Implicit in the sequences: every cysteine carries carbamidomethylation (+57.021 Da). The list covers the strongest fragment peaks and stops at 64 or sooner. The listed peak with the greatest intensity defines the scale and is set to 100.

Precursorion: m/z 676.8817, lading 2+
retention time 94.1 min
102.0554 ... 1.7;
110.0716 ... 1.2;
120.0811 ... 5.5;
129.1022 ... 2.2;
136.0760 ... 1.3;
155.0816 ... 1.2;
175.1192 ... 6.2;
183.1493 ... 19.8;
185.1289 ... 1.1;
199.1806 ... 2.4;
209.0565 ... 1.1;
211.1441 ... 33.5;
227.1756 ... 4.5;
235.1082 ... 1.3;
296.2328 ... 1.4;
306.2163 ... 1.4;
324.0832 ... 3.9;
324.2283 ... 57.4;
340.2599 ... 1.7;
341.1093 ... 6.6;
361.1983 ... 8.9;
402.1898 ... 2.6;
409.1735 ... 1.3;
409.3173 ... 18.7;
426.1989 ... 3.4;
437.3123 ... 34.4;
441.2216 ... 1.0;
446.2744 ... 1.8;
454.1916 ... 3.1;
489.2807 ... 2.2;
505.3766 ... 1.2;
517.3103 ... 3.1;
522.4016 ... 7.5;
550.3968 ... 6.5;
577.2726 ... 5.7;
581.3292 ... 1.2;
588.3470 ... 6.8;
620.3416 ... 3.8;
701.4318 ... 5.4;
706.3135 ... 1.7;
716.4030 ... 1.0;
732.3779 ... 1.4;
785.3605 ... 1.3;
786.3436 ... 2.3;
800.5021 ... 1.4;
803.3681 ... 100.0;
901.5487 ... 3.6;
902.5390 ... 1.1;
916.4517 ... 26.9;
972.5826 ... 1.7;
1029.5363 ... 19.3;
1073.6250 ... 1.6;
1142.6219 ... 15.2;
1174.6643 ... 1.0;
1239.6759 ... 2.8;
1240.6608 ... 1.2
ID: LPLLIPESEWR [secure, 99%]
Precursor mass error: -0.8 ppm
Share of listed intensity explained: 85%
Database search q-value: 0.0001
Labelled peaks:
175.12  y1
361.20  y2
577.27  y4
706.31  y5
803.37  y6
402.19  y6++
916.45  y7
1029.54  y8
1142.62  y9
1239.68  y10
620.34  y10++
211.14  b2
324.23  b3
437.31  b4
550.40  b5
785.36  y6-H2O
786.34  y6-NH3
306.22  b3-H2O
183.15  a2
296.23  a3
409.32  a4
522.40  a5
199.18  LL-CO internal
227.18  LL internal
340.26  LLI internal
102.06  E immonium

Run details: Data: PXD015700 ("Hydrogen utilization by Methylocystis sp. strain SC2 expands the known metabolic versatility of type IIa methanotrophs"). This one is from Methylocystis hydrogenophila. Cell pellets lysed by sonication in 2% sodium deoxycholate with TCEP at 95 °C, alkylated with iodoacetamide, digested with LysC and trypsin, SDC removed with TFA, C18 desalted; label-free LC-MS/MS on Q Exactive. Experimental condition: strain: SC2; material: cells. The protease used was trypsin. The measurements were made on Q Exactive.